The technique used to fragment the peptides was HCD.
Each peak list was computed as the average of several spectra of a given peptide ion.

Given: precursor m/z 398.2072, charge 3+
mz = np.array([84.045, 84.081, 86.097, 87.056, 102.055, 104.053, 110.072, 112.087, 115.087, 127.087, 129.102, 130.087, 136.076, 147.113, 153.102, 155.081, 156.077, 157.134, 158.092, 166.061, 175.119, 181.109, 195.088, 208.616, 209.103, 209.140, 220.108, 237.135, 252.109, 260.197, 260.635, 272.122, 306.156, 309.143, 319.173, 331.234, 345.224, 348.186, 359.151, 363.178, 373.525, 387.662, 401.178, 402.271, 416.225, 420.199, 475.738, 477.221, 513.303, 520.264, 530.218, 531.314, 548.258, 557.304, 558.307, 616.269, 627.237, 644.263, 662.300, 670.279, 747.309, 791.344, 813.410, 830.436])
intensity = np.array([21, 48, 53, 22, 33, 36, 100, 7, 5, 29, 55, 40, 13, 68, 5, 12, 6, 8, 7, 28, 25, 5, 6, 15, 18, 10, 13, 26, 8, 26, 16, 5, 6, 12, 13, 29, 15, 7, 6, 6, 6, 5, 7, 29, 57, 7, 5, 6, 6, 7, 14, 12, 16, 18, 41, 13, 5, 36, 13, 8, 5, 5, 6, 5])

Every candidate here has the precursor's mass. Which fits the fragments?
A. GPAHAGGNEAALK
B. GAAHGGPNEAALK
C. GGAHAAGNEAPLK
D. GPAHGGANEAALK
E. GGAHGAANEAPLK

D: GPAHGGANEAALK. Matching the b and y ions to the spectrum gives 11 for A, 8 for B, 2 for C, 13 for D and 2 for E.

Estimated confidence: high
Fragment ions: E-H2O immonium 84.045, K-NH3 immonium 84.081, L/I immonium 86.097, N immonium 87.056, E immonium 102.055, H immonium 110.072, a2 127.087, y1-H2O 129.102, y1-NH3 130.087, y1 147.113, b2 155.081, internal AH-CO 181.109, internal HG 195.088, internal AH 209.103, internal HGG 252.109, y2 260.197, internal EAA 272.122, internal PAH 306.156, y3 331.234, b4 363.178, b9-NH3(2+) 387.662, y4 402.271, b5 420.199, y10-NH3(2+) 475.738, b6 477.221, y5-H2O 513.303, a7 520.264, y5 531.314, b7 548.258, b8 662.300, b9 791.344, y9-NH3 813.410, y9 830.436